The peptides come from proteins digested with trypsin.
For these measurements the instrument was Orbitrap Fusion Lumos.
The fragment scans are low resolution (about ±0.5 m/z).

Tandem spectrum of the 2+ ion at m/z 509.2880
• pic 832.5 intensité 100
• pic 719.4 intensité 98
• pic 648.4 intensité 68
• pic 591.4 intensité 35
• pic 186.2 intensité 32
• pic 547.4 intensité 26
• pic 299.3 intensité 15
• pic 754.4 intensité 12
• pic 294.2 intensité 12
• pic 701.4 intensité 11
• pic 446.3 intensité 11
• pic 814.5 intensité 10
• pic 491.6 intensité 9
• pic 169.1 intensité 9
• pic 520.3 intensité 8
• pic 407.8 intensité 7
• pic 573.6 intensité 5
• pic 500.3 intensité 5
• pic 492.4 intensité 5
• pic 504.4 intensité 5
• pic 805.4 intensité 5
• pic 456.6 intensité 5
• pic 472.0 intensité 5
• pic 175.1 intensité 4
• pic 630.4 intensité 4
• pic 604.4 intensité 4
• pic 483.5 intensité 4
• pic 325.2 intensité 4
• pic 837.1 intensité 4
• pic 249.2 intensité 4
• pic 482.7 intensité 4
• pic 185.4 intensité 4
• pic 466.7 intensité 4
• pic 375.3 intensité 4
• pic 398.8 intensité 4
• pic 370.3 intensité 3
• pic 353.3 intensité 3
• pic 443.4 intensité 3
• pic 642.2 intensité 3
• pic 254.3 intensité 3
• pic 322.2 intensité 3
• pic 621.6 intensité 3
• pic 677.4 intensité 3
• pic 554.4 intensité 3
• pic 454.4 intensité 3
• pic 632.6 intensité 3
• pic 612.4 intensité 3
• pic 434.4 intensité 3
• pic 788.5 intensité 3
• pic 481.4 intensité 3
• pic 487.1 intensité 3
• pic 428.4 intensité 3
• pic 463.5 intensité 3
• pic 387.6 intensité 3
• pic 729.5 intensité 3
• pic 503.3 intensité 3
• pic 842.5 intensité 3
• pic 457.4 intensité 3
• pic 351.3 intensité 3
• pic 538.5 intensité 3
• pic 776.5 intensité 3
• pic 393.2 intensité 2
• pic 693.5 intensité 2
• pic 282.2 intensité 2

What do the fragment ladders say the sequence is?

A precursor at m/z 509.2880 with charge 2+ means a neutral mass of 1016.561 Da.

Starting from water plus a proton (19.018), the y series reads from the C-terminus:
y1 175.1: +156.1 = R
y3 375.3: +200.2 = a gap (could be A + E, or L/I + S, or T + V, in either order)
y4 446.3: +71.0 = A
y5 547.4: +101.1 = T
y6 648.4: +101.0 = T
y7 719.4: +71.0 = A
y8 832.5: +113.1 = L/I
Gap from the last y ion to MH+: 185.1 = a gap (could be A + N, or G + K/Q, in either order)

b ions in order from the N-terminus, measured from a proton (1.007):
b2 186.2: +185.2 = a gap (could be A + N, or G + K/Q, in either order)
b3 299.3: +113.1 = L/I
b4 370.3: +71.0 = A

Partial sequence: (185.2 Da)LATTA(200.2 Da)R. L = Leu or Ile.

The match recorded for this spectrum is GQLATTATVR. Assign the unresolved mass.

185.2 Da is GQ, whose residues add up to 185.080.
200.2 Da is TV, whose residues add up to 200.116.
The whole peptide comes to 1016.561 Da, against 1016.561 measured.

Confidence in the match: high
Peak assignments:
mz,ion
832.5,y8
719.4,y7
648.4,y6
186.2,b2
547.4,y5
299.3,b3
701.4,y7-H2O
446.3,y4
814.5,y8-H2O
169.1,b2-NH3
175.1,y1
630.4,y6-H2O
375.3,y3
370.3,b4
353.3,b4-NH3
554.4,b6-H2O
282.2,b3-NH3